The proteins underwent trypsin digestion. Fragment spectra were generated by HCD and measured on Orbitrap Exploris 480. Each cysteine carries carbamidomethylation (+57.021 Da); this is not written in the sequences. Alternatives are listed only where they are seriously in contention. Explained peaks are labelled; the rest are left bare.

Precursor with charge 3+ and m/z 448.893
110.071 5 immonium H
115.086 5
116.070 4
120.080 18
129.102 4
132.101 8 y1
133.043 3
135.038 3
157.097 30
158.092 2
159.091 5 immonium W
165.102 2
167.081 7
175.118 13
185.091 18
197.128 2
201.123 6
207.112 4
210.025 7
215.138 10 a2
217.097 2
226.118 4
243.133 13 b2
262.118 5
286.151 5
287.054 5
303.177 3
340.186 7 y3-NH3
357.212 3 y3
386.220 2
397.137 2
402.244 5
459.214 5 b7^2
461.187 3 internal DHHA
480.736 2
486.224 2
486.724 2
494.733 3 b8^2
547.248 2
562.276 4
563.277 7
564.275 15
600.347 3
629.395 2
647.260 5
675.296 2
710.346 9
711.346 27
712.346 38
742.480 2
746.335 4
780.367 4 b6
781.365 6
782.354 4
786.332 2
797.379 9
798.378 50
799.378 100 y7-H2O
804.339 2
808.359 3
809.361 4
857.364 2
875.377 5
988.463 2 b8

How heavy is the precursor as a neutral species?
1343.657 Da = 3 × (m/z − 1.00728).

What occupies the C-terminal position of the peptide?
Leucine or isoleucine (L/I).

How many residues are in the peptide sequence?
Length: 11 residues.

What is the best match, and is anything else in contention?
IEVWDHHAPQL
Certainty: 95%
Alternatives: none

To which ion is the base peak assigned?
That peak, m/z 799.378, is y7-H2O: the last 7 residues (DHHAPQL), charge 1+ after loss of water.

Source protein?
Cruciferin BnC1 (BnC1, P33523, Brassica napus), residues 51 to 61 (other genes whose proteins hold it: 21).

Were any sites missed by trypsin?
No missed sites.

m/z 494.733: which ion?
The signal at m/z 494.733 corresponds to b8^2, namely the first 8 residues (IEVWDHHA), charge 2+.